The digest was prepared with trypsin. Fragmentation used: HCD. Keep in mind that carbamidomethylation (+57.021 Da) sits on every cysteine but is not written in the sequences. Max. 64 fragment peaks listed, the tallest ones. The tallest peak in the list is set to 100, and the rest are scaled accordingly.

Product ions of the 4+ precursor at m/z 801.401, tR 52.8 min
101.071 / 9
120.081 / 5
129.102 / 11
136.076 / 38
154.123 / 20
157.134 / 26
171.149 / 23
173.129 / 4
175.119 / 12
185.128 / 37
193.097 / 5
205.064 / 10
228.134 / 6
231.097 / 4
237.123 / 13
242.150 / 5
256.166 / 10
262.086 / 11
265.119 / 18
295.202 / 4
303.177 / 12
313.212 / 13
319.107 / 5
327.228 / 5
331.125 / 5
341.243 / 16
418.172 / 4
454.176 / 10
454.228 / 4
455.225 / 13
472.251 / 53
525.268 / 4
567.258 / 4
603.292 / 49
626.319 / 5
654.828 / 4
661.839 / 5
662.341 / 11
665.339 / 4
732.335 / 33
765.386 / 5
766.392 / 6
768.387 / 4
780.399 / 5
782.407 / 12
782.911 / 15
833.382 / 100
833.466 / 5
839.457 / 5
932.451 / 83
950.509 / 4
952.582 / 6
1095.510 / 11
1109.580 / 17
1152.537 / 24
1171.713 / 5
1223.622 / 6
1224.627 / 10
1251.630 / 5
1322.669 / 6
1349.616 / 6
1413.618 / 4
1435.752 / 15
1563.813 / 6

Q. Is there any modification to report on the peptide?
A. Yes, it has oxidation on M21.

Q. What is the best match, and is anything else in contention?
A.
- LAASEAATAISHQAIQILGGM[+15.9949]GYVTEMPAER | 99%

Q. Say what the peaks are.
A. 101.07 = Q immonium; 136.08 = Y immonium; 157.13 = a2; 175.12 = y1; 185.13 = b2; 205.06 = GM[+15.9949] internal; 228.13 = LGG internal; 231.10 = TE internal; 242.15 = IQ internal; 256.17 = b3; 262.09 = GGM[+15.9949] internal; 319.11 = GGM[+15.9949]G internal; 454.23 = b5-H2O; 455.23 = y4-NH3; 472.25 = y4; 525.27 = b6-H2O; 603.29 = y5; 626.32 = b13^2; 661.84 = b14^2; 732.34 = y6; 768.39 = b9-H2O; 782.41 = b16^2; 782.91 = b16^2 13C; 833.38 = y7; 932.45 = y8; 1095.51 = y9; 1152.54 = y10; 1251.63 = b13; 1322.67 = b14; 1349.62 = y13-CH4SO; 1413.62 = y13; 1435.75 = b15; 1563.81 = b16